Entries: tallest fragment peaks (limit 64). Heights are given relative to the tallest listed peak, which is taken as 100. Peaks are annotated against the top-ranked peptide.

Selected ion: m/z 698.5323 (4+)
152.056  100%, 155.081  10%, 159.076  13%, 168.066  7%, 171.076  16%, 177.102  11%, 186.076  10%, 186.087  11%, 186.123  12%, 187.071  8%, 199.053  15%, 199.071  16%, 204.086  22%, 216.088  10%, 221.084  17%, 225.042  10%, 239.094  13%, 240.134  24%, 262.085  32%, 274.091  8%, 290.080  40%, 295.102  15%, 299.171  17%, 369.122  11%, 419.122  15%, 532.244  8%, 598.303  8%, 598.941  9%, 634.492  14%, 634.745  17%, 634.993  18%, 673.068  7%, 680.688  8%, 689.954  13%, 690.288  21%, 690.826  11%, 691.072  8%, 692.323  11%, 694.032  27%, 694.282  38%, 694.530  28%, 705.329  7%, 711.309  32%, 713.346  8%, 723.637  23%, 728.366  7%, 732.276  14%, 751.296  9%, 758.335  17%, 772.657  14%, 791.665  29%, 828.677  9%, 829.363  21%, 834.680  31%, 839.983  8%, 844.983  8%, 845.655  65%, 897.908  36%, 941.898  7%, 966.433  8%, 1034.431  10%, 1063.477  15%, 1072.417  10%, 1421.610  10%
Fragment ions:
a2: 262.085
b2: 290.080
b3: 419.122
y9++: 532.244
y5: 598.303
y18+++: 689.954
y18+++ iso1: 690.288
precursor-H2O++++: 694.032
precursor-H2O++++ iso1: 694.282
precursor-H2O++++ iso2: 694.530
y12++: 711.309
y19+++: 723.637
y6: 758.335
y20+++: 772.657
y21+++: 791.665
y7: 829.363
y22+++: 834.680
y8: 966.433
y18++: 1034.431
y9: 1063.477
y12: 1421.610
Peptide candidates:
  C(+57.02)EEGFTGEDC(+57.02)GKPTC(+57.02)PHAC(+57.02)HTQGR (0.90)
Modified residues: carbamidomethylation on C1, carbamidomethylation on C10, carbamidomethylation on C15 and carbamidomethylation on C19
Chemical formula: C110H167N37O41S4
Theoretical neutral mass: 2790.1003 Da
Mass error: -0.1 ppm
Intensity explained: 40%
Bonds covered: 11 of 23
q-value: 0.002
Order not shown by the fragments: C1-E2, G7-K12, P13-C15, H20-R24

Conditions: Digestion was done with trypsin. Fragment ions were generated by HCD.